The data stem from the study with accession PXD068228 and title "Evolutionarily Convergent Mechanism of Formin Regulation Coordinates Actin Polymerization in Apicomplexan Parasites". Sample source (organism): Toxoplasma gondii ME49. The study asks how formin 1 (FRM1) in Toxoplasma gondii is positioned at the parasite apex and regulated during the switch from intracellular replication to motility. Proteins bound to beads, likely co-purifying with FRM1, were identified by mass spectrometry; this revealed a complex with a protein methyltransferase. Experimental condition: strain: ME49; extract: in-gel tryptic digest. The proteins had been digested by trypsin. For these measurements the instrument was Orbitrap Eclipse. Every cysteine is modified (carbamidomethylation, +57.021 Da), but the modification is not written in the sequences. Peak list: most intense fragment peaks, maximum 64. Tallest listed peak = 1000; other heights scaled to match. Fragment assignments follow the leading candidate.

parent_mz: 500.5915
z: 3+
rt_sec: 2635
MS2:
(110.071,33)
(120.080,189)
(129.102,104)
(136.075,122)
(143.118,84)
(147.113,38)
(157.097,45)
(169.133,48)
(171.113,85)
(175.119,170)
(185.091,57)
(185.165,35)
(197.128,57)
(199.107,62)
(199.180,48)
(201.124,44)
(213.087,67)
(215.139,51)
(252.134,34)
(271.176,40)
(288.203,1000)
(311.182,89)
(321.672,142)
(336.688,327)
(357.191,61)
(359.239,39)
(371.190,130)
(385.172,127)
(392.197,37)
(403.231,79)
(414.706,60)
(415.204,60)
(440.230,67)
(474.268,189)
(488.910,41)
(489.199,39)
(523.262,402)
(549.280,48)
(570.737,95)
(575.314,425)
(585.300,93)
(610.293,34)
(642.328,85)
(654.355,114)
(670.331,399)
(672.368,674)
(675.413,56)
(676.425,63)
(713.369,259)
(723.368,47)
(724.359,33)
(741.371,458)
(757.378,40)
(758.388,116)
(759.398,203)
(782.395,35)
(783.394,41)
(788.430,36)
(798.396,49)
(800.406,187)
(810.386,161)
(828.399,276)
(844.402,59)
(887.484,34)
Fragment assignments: [(120.080, "immonium F"), (157.097, "SP-CO internal"), (171.113, "PT-CO internal"), (175.119, "y1"), (185.091, "SP internal"), (199.107, "PT internal"), (213.087, "PD internal"), (271.176, "y2-NH3"), (288.203, "y2"), (311.182, "b3"), (336.688, "y6++"), (371.190, "b7++"), (385.172, "PTAD internal"), (403.231, "y3"), (414.706, "b8++"), (415.204, "b8++ 13C"), (474.268, "y4"), (523.262, "b5"), (575.314, "y5"), (654.355, "y6-H2O"), (670.331, "b6"), (672.368, "y6"), (713.369, "a7"), (741.371, "b7"), (759.398, "y7"), (800.406, "a8"), (810.386, "b8-H2O"), (828.399, "b8")]
Leading candidate: GPRPDFASPTADIR, probability 99%
Mods: none
Calculated monoisotopic mass: 1498.7528 Da
Intensity explained: 75%
From protein: RNA recognition motif-containing protein (TGME49_270880, S8F1H5)
Taxon: Toxoplasma gondii
Measured neutral mass: 1498.753 Da
Stretches of unproven order: G1-R3, P4-D5